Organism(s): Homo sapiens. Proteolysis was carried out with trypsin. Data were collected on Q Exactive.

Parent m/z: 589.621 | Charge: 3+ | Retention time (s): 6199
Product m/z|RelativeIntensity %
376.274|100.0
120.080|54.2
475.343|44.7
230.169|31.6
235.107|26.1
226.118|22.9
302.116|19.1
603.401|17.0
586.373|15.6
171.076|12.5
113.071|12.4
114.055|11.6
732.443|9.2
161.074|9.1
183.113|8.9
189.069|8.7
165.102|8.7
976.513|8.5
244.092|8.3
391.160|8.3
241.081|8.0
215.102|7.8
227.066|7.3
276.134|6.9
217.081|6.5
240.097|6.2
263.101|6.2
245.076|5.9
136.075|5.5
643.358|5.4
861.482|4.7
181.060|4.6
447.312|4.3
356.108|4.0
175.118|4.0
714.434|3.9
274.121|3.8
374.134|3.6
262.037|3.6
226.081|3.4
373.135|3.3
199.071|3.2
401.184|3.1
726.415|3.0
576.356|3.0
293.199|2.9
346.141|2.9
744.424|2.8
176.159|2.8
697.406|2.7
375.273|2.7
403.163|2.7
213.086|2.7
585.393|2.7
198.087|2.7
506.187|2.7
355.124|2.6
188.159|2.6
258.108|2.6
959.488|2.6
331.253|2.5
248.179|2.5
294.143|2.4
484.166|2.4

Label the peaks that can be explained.
y1 +K[TMT6plex] 376.274
y2 +V 475.343
y3 +Q 603.401
y4 +E 732.443
y5 +E 861.482
y6 +D 976.513
b1 +[Acetyl]-A 114.055
b2 +G 171.076
b3 +M 302.116
b4 +V 401.184
y3-H2O 585.393
y3-NH3 586.373
y4-H2O 714.434
y6-NH3 959.488
a3 274.121
GM-CO internal 161.074
GM internal 189.069
VD internal 215.102
DE-CO internal 217.081
DE-H2O internal 227.066
DF-CO internal 235.107
EQ-H2O internal 240.097
QD internal 244.092
DE internal 245.076
EQ internal 258.108
DF internal 263.101
FQ internal 276.134
MVD internal 346.141
QDE-H2O internal 355.124
QDE internal 373.135
DFQ internal 391.160
GMVD internal 403.163
DFQD internal 506.187
F immonium 120.080
tag ion 230.169

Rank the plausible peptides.
  [Acetyl]-AGMVDFQDEEQVK[TMT6plex], probability 99%